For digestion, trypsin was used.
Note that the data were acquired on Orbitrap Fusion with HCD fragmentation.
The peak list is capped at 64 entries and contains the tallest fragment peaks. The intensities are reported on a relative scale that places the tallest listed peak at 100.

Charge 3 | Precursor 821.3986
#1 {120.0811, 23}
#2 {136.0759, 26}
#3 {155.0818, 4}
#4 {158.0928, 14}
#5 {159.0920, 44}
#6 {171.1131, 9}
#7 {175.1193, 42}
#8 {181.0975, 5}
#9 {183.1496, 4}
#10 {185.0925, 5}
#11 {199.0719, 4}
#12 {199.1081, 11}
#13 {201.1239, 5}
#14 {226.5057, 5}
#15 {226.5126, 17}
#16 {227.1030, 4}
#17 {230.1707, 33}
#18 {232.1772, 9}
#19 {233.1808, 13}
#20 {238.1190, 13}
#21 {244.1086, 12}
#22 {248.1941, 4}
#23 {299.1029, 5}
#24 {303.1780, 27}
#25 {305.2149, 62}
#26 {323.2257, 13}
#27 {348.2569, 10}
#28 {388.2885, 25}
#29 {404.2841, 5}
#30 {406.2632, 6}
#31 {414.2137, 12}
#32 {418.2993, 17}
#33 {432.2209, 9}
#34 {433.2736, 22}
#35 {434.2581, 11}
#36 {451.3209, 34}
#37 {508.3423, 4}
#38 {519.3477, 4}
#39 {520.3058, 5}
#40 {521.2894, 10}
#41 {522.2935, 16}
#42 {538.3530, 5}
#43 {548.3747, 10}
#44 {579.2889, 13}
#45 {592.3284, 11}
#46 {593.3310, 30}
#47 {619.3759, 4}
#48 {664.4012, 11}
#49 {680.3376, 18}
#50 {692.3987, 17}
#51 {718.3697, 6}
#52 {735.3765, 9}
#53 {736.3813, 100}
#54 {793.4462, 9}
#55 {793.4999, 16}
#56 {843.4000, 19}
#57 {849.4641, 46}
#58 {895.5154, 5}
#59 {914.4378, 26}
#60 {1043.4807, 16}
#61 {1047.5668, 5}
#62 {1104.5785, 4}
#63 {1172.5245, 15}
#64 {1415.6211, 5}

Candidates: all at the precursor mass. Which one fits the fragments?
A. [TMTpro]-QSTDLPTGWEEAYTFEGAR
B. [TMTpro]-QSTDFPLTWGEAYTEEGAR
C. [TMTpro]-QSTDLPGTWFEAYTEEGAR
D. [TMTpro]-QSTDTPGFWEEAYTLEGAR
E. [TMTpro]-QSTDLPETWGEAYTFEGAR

A
Tally of matched b and y ions: 16 for A, 6 for B, 9 for C, 6 for D and 12 for E.

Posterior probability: 99%
Assignments: imm(F) 120.08, imm(Y) 136.08, y1-NH3 158.09, imm(W) 159.09, internal PT-CO 171.11, y1 175.12, internal PT-H2O 181.10, internal PT 199.11, internal GW 244.11, y3 303.18, tag ion 305.21, y4-H2O 414.21, y4 432.22, b1 433.27, b2 520.31, y5 579.29, y6 680.34, b4-H2O 718.37, b4 736.38, y7 843.40, b5 849.46, y8 914.44, y9 1043.48, b7 1047.57, b8 1104.58, y10 1172.52, y12 1415.62